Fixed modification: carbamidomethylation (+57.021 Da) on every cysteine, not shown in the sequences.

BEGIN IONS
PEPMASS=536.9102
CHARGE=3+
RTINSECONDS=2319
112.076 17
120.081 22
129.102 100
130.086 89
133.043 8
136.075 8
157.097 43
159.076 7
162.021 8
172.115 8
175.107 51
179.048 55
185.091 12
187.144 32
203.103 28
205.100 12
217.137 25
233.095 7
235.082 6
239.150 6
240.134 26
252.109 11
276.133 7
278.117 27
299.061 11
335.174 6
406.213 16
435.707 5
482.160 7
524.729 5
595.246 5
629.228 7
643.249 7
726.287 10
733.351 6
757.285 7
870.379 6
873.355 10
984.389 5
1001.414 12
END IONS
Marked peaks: 179.048 (y1) | 175.107 (a2) | 203.103 (b2) | 278.117 (y2) | 120.081 (imm(F)) | 406.213 (y3) | 185.091 (b2-H2O) | 133.043 (imm(C(cam))) | 482.160 (int. NHDD) | 524.729 (y8++)
What it could be: {"TTMINHDDFQKVC": "probable"}
PTMs: only the fixed ones
Chemical formula: C67H105N19O23S2
Precursor mass error: +1.0 ppm
Cleavages seen: 5 of 12
Organism: Dreissena polymorpha
Measured neutral mass: 1607.709 Da

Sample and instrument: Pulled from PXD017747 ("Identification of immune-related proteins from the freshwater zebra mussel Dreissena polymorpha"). Source organism: Dreissena polymorpha. The enzyme used for digestion was trypsin. Analysis was carried out on Q Exactive HF.